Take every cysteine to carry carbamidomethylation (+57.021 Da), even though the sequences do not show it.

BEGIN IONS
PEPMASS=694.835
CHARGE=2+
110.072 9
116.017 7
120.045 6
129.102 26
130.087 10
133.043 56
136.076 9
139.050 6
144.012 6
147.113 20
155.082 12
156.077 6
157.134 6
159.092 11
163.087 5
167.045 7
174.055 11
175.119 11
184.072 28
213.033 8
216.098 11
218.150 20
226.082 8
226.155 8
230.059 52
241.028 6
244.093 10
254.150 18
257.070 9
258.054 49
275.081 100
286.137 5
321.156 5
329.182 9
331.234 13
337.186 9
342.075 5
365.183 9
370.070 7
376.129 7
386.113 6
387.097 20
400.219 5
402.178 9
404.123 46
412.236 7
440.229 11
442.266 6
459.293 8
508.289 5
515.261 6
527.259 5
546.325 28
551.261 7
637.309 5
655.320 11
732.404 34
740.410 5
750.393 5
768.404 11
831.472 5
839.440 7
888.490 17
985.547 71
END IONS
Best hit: CNEPGVWSQLAK
Confidence in the match: high, 99%
Runners-up: none found
Modifications: only the fixed ones | Molecular formula: C60H93N17O19S | Calculated monoisotopic mass: 1387.6554 Da | Explained intensity: 71% | Bonds covered: 10 of 11 | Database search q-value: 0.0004 | Observed mass: 1387.655 Da | Order not shown by the fragments: C1-N2
Interpreted peaks:
| m/z | ion |
|---|---|
| 129.10 | y1-H2O |
| 130.09 | y1-NH3 |
| 133.04 | a1 |
| 147.11 | y1 |
| 155.08 | int PG |
| 159.09 | imm(W) |
| 216.10 | int SQ |
| 218.15 | y2 |
| 226.08 | int NE-H2O |
| 244.09 | int NE |
| 254.15 | int PGV |
| 257.07 | b2-H2O |
| 258.05 | b2-NH3 |
| 275.08 | b2 |
| 329.18 | int SQL |
| 331.23 | y3 |
| 376.13 | a3 |
| 386.11 | b3-H2O |
| 387.10 | b3-NH3 |
| 400.22 | int SQLA |
| 402.18 | int WSQ |
| 404.12 | b3 |
| 440.23 | int PGVW |
| 442.27 | y4-NH3 |
| 459.29 | y4 |
| 515.26 | int WSQL |
| 527.26 | int PGVWS |
| 546.33 | y5 |
| 655.32 | int PGVWSQ |
| 732.40 | y6 |
| 831.47 | y7 |
| 888.49 | y8 |
| 985.55 | y9 |

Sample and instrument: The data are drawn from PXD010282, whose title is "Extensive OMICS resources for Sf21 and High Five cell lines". Species listed for the study: Spodoptera frugiperda and Trichoplusia ni. Protease for the digest: trypsin. These are deconvoluted peaks, so an ion of higher charge, the precursor included, can appear at its 1+ m/z.